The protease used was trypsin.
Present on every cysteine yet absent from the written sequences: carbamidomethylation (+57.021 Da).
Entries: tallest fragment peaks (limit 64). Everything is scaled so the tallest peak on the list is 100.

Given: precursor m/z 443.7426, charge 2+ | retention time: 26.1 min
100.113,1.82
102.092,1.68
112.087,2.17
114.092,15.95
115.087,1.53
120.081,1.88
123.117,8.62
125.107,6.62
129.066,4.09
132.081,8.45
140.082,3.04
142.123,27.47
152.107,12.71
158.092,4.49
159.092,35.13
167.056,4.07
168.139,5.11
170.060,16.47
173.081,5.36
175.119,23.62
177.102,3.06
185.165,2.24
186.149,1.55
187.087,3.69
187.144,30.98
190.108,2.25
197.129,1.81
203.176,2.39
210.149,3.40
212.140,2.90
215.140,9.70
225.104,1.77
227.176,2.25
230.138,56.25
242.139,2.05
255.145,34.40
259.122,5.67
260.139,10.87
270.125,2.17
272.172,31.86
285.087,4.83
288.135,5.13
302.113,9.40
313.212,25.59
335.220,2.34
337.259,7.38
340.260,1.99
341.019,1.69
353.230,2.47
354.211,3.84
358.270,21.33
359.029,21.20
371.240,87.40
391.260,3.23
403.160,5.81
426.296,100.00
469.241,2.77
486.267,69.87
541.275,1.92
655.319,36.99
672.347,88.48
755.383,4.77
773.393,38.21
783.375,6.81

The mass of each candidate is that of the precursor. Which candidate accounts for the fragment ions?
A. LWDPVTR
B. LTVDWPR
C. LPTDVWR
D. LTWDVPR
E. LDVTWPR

Answer D: LTWDVPR. The matched b and y ions number 2 for A, 5 for B, 2 for C, 7 for D and 3 for E.

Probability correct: 0.99
Assignments:
112.087,Imm-R-17
158.092,y1-17
159.092,Imm-W
175.119,y1
187.144,a2
197.129,b2-18
215.140,b2
255.145,y2-17
260.139,internal-TW-28
270.125,internal-TW-18
272.172,y2
288.135,internal-TW
302.113,internal-WD
353.230,y3-18
354.211,y3-17
371.240,y3
403.160,internal-TWD
469.241,y4-17
486.267,y4
655.319,y5-17
672.347,y5
755.383,y6-18
773.393,y6